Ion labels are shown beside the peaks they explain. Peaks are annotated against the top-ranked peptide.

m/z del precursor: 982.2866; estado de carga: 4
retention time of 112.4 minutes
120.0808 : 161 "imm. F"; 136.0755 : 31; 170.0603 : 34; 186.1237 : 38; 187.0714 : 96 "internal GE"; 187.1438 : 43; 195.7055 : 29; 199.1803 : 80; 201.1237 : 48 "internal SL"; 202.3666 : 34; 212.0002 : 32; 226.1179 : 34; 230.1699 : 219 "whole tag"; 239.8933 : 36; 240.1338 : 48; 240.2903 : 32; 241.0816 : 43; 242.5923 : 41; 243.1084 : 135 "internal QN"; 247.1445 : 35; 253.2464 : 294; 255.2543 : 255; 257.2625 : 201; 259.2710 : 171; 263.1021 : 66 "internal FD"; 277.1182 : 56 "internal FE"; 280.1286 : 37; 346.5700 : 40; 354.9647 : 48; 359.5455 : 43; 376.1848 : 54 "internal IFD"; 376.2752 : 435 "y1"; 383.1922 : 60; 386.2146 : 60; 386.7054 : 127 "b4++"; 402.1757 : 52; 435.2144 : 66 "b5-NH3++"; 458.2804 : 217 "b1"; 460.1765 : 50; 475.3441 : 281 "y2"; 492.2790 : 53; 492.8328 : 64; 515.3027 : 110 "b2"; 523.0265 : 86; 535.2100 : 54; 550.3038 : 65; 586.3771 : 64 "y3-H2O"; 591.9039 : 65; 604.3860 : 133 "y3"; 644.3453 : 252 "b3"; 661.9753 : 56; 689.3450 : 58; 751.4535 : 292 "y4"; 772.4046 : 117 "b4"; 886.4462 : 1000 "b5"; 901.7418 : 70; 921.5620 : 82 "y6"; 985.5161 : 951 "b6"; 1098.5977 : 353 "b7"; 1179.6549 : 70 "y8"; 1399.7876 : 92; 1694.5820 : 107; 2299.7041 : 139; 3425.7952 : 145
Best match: [TMT6plex]-K[Succinyl]GEQNVLIFDLGGGTFDVSLLTIEEGIFEVK[TMT6plex] (tentative, 40%)
Observed mass: 3925.117 Da

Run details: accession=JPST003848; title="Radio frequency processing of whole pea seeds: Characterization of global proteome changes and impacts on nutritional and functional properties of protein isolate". The sample comes from Lathyrus oleraceus subsp. oleraceus. Experimental condition: material: seed protein isolate. Peptides were produced with trypsin as the protease. MS used: Q Exactive.